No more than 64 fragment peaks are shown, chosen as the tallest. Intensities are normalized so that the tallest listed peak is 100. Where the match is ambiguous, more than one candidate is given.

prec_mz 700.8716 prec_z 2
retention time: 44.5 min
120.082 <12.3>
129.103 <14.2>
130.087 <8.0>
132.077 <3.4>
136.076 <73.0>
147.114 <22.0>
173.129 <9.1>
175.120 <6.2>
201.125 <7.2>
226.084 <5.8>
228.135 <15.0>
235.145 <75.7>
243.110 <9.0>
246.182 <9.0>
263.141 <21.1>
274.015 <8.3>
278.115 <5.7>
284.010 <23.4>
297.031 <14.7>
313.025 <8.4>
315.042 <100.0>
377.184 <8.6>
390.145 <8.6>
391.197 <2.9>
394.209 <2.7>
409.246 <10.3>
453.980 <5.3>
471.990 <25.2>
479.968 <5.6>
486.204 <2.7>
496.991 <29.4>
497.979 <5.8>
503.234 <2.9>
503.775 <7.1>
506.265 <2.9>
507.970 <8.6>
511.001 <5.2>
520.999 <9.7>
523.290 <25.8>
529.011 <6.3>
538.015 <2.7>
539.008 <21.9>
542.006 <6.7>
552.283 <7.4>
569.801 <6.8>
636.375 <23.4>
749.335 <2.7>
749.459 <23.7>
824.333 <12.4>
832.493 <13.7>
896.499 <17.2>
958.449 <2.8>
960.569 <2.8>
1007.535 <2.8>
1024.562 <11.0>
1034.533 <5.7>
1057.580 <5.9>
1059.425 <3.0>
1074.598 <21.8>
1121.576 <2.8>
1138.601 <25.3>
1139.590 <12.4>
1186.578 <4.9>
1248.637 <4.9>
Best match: YVNQM[+15.9949]IINYVK 99%
Chemical formula: C64H101N15O18S
Calculated monoisotopic mass: 1399.7170 Da
Intensity explained: 53%
Protein: Zinc finger protein 331 (ZNF331, Q9NQX6)
Organism: Homo sapiens
Observed mass: 1399.729 Da
Annotation:
120.082 <12.3> = ?
129.103 <14.2> = y1-18
130.087 <8.0> = y1-17
132.077 <3.4> = ?
136.076 <73.0> = Imm-Y
147.114 <22.0> = y1
173.129 <9.1> = ?
175.120 <6.2> = ?
201.125 <7.2> = ?
226.084 <5.8> = ?
228.135 <15.0> = int(IN)
235.145 <75.7> = a2
243.110 <9.0> = int(NQ)
246.182 <9.0> = y2
263.141 <21.1> = b2
274.015 <8.3> = ?
278.115 <5.7> = int(NY)
284.010 <23.4> = ?
297.031 <14.7> = ?
313.025 <8.4> = ?
315.042 <100.0> = ?
377.184 <8.6> = b3
390.145 <8.6> = int(NQM[+15.9949])
391.197 <2.9> = int(INY)
394.209 <2.7> = ?
409.246 <10.3> = y3
453.980 <5.3> = ?
471.990 <25.2> = ?
479.968 <5.6> = ?
486.204 <2.7> = ?
496.991 <29.4> = ?
497.979 <5.8> = ?
503.234 <2.9> = int(NQM[+15.9949]I)
503.775 <7.1> = ?
506.265 <2.9> = y4-17
507.970 <8.6> = ?
511.001 <5.2> = ?
520.999 <9.7> = ?
523.290 <25.8> = y4
529.011 <6.3> = ?
538.015 <2.7> = ?
539.008 <21.9> = ?
542.006 <6.7> = ?
552.283 <7.4> = ?
569.801 <6.8> = y9^2
636.375 <23.4> = y5
749.335 <2.7> = ?
749.459 <23.7> = y6
824.333 <12.4> = ?
832.493 <13.7> = y7-64
896.499 <17.2> = y7
958.449 <2.8> = ?
960.569 <2.8> = ?
1007.535 <2.8> = y8-17
1024.562 <11.0> = y8
1034.533 <5.7> = ?
1057.580 <5.9> = ?
1059.425 <3.0> = ?
1074.598 <21.8> = y9-64
1121.576 <2.8> = y9-17
1138.601 <25.3> = y9
1139.590 <12.4> = ?
1186.578 <4.9> = ?
1248.637 <4.9> = ?

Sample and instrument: The sample is from Homo sapiens. Proteins were subjected to digestion with trypsin. Fragment ions were generated by HCD.